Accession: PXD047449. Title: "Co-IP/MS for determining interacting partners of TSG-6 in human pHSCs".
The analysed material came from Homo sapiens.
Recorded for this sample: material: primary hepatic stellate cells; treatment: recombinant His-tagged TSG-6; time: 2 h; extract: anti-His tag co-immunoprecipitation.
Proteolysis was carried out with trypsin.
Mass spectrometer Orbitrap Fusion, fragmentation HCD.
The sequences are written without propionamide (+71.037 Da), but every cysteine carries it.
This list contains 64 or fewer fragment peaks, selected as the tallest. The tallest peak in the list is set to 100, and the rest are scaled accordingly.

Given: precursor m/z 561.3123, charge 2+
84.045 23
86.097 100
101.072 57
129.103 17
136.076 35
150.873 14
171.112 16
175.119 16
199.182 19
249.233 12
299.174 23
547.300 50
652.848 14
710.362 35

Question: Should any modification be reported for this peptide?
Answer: No.

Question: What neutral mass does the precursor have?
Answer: It comes to 1120.610 Da, via (m/z − 1.00728) × 2.

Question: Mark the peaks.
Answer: imm(Q-NH3) 84.05 | imm(L/I) 86.10 | imm(Q) 101.07 | imm(Y) 136.08 | b2+ 171.11 | y1+ 175.12 | b3+ 299.17 | y4+ 547.30 | y5+ 710.36

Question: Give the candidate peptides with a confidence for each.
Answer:
- LGQIYPFQR (confidence 99%)

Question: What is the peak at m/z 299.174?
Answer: Assignment for m/z 299.174: b3+, i.e. the first 3 residues (LGQ), charge 1+.

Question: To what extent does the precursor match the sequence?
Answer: From the calculated m/z, 561.3087, an error of +6.3 ppm follows.